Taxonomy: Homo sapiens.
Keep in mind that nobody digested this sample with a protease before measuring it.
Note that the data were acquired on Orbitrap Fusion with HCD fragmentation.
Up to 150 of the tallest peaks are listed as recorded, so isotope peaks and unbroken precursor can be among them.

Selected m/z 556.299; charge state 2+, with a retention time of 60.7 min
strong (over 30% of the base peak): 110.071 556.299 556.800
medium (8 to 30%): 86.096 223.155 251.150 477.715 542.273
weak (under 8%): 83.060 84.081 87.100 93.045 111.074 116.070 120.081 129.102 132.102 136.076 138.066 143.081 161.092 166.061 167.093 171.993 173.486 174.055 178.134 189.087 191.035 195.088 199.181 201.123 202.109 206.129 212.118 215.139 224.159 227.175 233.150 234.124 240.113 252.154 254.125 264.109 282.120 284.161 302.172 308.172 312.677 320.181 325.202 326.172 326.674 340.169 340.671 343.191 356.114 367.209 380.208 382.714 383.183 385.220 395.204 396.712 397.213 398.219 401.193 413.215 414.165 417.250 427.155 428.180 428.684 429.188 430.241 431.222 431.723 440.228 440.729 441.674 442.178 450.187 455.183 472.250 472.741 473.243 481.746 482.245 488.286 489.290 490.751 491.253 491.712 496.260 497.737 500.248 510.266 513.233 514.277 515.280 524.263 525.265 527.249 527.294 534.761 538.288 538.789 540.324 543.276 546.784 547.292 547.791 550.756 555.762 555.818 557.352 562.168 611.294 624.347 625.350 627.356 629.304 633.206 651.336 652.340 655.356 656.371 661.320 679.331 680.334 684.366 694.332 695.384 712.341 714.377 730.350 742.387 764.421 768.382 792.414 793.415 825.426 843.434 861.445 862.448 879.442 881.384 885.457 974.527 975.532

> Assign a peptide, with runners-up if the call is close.
HLFSGHLSTL
Confidence: 99%
Runners-up: none found

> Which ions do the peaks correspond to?
y1 132.102, y2 233.150, y3 320.181, y7 714.377, y8 861.445, y8^2 431.222, y9 974.527, b2 251.150, b5 542.273, b6 679.331, b6^2 340.169, b7 792.414, b7^2 396.712, b8 879.442, b8^2 440.228, b9^2 490.751, y2-H2O 215.139, y3-H2O 302.172, y8-H2O 843.434, b3-H2O 380.208, b5-H2O 524.263, b6-H2O 661.320, b9-H2O^2 481.746, a2 223.155, a5 514.277, a6 651.336, a7 764.421, prec-H2O^2 547.292, prec^2 556.299, ST-CO internal 161.092, GH-CO internal 167.093, ST internal 189.087, GH internal 195.088, LS internal 201.123, SGH-H2O internal 264.109, SGH internal 282.120, GHL internal 308.172, SGHL internal 395.204, FSGH internal 429.188, imm L/I 86.096, imm H 110.071, imm F 120.081, imm L/I M+1 87.100, imm H M+1 111.074, a2 M+1 224.159, b2 M+1 252.154, b6^2 M+1 340.671, b7^2 M+1 397.213, y8^2 M+1 431.723, b8^2 M+1 440.729, b9-H2O^2 M+1 482.245, b9^2 M+1 491.253, a5 M+1 515.280, b5-H2O M+1 525.265, b5 M+1 543.276, prec-H2O^2 M+1 547.791, prec^2 M+1 556.800, a6 M+1 652.340, b6 M+1 680.334, b7 M+1 793.415, y8 M+1 862.448, y9 M+1 975.532